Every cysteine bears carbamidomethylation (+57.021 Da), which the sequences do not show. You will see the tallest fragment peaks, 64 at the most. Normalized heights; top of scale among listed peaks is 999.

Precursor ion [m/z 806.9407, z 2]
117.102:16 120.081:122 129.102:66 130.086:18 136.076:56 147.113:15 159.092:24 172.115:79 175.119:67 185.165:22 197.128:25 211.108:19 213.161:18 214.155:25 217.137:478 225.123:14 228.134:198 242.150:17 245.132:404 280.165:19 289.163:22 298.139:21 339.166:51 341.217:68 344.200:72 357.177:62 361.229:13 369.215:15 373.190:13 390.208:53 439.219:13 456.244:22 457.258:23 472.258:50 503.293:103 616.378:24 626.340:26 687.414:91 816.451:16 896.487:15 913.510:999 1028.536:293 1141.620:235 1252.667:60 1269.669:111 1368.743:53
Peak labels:
  175.119 y1 +R
  289.163 y3 +GG
  390.208 y4 +T
  503.293 y5 +L
  616.378 y6 +I
  687.414 y7 +A
  816.451 y8 +E
  913.510 y9 +P
  457.258 y9^2+
  1028.536 y10 +D
  1141.620 y11 +L
  1269.669 y12 +Q
  1368.743 y13 +V
  245.132 b2 +MI
  344.200 b3 +V
  472.258 b4 +Q
  896.487 y9-17
  626.340 y12-18^2+
  217.137 a2
  185.165 IV-28 internal
  213.161 IV internal
  214.155 QL-28 internal
  228.134 VQ internal
  242.150 QL internal
  298.139 PEA internal
  341.217 IVQ internal
  357.177 QLD internal
  456.244 VQLD internal
What it could be:
1. MIVQLDPEAILTGGR: 99%
PTMs: none; Elemental formula: C70H121N19O22S; Precursor error: +0.9 ppm; Matched intensity: 85%; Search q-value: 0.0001; Protein's organism: Dreissena polymorpha; Neutral mass: 1611.867 Da

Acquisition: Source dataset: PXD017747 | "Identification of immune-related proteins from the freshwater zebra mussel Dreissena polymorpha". The sample analysed here came from Dreissena polymorpha. Enzymatic digestion was performed using trypsin. The instrument was Q Exactive HF.